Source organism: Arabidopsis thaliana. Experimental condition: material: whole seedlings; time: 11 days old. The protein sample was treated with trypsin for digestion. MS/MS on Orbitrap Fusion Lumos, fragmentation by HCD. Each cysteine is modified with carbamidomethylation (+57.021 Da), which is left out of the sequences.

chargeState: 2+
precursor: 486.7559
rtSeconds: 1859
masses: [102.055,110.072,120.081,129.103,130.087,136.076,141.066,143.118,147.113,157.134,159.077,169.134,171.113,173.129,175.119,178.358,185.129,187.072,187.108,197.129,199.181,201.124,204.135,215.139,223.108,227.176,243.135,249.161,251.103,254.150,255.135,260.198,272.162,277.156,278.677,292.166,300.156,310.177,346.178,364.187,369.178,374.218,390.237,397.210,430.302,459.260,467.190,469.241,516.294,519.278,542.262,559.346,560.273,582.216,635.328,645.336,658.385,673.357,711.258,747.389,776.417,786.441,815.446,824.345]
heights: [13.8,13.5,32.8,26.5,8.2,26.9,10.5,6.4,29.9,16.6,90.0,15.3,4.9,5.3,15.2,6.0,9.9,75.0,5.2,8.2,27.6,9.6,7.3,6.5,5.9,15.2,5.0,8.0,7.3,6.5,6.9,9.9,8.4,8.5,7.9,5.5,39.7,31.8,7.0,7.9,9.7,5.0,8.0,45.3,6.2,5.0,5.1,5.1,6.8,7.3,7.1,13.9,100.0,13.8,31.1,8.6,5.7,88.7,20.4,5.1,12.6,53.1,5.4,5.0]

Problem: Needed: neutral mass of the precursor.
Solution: 971.497 Da [(m/z − 1.00728) × 2].

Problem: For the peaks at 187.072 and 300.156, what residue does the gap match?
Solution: The residue matching the gap of 113.084 is leucine or isoleucine (L/I), residue mass 113.084.

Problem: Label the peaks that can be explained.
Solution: 560.273 y4, 159.077 a2, 673.357 y5, 187.072 b2, 786.441 y6, 397.210 y3, 300.156 b3, 310.177 y2, 147.113 y1, 199.181 LI-CO internal, 136.076 immonium Y, 129.103 y1-H2O, 157.134 AL-CO internal, 227.176 LI internal, 185.129 AL internal, 277.156 IY internal, 272.162 a3, 130.087 y1-NH3, 390.237 LIY internal, 249.161 IY-CO internal, 364.187 IYS internal, 251.103 YS internal, 542.262 y4-H2O, 346.178 IYS-H2O internal, 223.108 YS-CO internal, 292.166 y2-H2O

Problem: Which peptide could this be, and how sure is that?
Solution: DALIYSYK (99%)

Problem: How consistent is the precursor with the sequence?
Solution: Against the calculated m/z of 486.7555, the error is +0.9 ppm.

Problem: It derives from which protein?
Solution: Inhibitor I9 domain-containing protein (Q8LAP0), residues 84 to 91; it is shared, with other genes numbering 3.